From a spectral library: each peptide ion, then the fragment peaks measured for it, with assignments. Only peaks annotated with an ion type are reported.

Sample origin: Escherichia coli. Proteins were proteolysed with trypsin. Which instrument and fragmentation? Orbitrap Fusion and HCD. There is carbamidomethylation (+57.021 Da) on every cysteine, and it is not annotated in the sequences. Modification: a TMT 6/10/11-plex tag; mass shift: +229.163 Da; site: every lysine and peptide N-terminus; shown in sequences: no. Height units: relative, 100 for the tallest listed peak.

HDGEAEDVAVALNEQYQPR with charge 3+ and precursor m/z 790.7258
136.075|1.3 imm. Y
143.118|1.6 internal VA-CO
171.112|1.9 internal VA
175.119|5.1 y1
244.092|2.1 internal NE
245.076|1.2 internal ED
255.145|4.7 y2-NH3
258.108|1.3 internal EQ
270.145|2.6 b3++
272.171|15.4 y2
292.129|1.3 internal QY
316.113|2.4 internal AED
334.666|9.7 b4++
361.180|1.8 b5-H2O++
367.235|4.4 b1
370.185|14.5 b5++
372.151|2.9 internal NEQ
383.203|1.4 y3-NH3
400.230|4.5 y3
434.706|10.1 b6++
482.262|5.0 b2
483.214|6.4 b7-H2O++
492.220|100.0 b7++
532.748|1.9 b8-H2O++
539.283|2.1 b3
541.754|22.8 b8++
563.293|5.4 y4
577.272|17.6 b9++
626.807|2.4 b10++
640.331|1.4 a4
668.326|9.0 b4
691.351|6.6 y5
739.363|5.2 b5
802.383|1.8 y6-H2O
820.393|5.8 y6
868.405|4.4 b6
917.412|2.4 y7-NH3
934.436|15.1 y7
965.420|1.2 b7-H2O
983.431|24.1 b7
1030.495|1.7 y8-NH3
1047.520|11.3 y8
1082.500|5.3 b8
1101.530|2.3 y9-NH3
1118.557|13.0 y9
1153.537|9.3 b9
1217.626|5.7 y10
1252.605|2.2 b10
1288.662|3.9 y11
1323.641|1.7 b11
Certainty: 99%

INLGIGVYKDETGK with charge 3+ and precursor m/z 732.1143
315.265|83.1 a1
343.260|100.0 b1
376.282|43.6 y1
433.303|42.6 y2
457.303|78.6 b2
534.351|48.6 y3
542.392|27.6 a3
570.387|38.2 b3
627.408|72.5 b4
649.877|34.1 y7++
663.393|76.9 y4
708.958|23.9 b9++
709.460|29.1 b9++ 13C
726.442|53.7 precursor-NH3+++
727.922|46.8 y9++
728.424|61.7 y9++ 13C
740.492|36.6 b5
766.472|56.1 b10++
778.420|49.5 y5
797.513|29.0 b6
812.975|53.5 y11++
869.517|23.5 y12++
896.581|27.6 b7
926.538|45.6 y13++
Certainty: 99%